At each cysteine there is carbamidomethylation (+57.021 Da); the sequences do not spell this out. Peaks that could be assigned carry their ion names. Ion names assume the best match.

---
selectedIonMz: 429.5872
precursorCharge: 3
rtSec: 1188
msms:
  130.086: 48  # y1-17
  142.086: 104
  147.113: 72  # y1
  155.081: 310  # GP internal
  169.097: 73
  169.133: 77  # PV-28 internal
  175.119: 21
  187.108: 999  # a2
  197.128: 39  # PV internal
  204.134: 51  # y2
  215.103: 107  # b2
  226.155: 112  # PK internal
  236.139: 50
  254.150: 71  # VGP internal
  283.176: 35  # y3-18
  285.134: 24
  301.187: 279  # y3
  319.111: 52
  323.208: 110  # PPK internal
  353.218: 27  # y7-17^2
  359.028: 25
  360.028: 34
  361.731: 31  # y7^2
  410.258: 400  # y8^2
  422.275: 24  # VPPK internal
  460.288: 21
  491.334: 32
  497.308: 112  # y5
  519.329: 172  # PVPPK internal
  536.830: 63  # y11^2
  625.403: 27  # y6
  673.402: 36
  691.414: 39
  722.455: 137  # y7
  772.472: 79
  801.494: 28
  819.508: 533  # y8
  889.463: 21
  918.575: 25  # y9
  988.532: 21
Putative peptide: DVGPVPPKPVPGK
Probability: 99%
Mods: none
Formula: C60H99N15O16
Precursor mass error: +0.3 ppm
Bonds covered: 9 of 12

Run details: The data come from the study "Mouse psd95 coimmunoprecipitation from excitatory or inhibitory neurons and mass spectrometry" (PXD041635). Biological source: Mus musculus. Sample conditions: genotype: PSD95-GFP knock-in, Cre in CaMKII excitatory neurons; neuron type: excitatory; extract: GFP nanobody pull-down of PSD95 complexes. The peptides result from digestion with trypsin. Peptides were fragmented with HCD and the spectra were recorded on LTQ.